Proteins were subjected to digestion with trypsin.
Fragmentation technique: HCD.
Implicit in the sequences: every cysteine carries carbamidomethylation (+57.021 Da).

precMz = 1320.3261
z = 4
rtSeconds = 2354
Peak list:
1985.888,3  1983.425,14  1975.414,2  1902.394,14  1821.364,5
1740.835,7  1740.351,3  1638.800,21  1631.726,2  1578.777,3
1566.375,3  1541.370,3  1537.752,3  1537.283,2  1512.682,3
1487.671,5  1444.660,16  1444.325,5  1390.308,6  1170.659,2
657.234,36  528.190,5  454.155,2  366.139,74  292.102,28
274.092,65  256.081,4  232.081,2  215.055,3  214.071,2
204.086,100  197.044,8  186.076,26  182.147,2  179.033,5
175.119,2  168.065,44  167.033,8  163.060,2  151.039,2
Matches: not identified
Measured neutral mass: 5277.275 Da